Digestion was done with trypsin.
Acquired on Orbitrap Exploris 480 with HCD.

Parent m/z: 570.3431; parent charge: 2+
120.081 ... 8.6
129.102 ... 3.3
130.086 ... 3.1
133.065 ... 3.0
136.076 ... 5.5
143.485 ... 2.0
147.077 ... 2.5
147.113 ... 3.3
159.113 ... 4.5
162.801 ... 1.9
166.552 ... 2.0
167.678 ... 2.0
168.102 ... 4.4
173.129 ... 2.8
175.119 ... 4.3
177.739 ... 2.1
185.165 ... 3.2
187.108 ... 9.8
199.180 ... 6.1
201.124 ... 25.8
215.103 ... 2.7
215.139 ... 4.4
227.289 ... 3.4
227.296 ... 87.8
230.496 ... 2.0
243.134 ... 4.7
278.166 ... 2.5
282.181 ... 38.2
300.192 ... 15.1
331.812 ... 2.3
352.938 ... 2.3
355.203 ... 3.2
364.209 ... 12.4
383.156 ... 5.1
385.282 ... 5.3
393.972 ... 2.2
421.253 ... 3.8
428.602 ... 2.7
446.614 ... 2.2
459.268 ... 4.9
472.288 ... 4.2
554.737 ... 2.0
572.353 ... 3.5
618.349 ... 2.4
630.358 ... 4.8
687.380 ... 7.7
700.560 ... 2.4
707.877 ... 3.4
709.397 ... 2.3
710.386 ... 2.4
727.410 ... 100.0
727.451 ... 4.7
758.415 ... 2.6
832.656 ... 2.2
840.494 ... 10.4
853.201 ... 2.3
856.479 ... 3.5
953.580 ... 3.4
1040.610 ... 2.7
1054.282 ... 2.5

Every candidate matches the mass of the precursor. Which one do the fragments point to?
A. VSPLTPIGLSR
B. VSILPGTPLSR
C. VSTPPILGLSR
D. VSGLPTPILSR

B; VSILPGTPLSR. Per candidate, the matched b and y ions number 4 for A, 10 for B, 4 for C and 4 for D.

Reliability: very strong, 99%
Fragment matches: [(175.119, "y1 +R"), (472.288, "y4 +PLS"), (630.358, "y6 +GT"), (727.410, "y7 +P"), (364.209, "y7 2+"), (840.494, "y8 +L"), (953.580, "y9 +I"), (1040.610, "y10 +S"), (187.108, "b2 +VS"), (300.192, "b3 +I"), (278.166, "y5-H2O 2+"), (709.397, "y7-H2O"), (710.386, "y7-NH3"), (355.203, "y7-H2O 2+"), (282.181, "b3-H2O"), (159.113, "a2"), (173.129, "int. SI-CO"), (201.124, "int. SI")]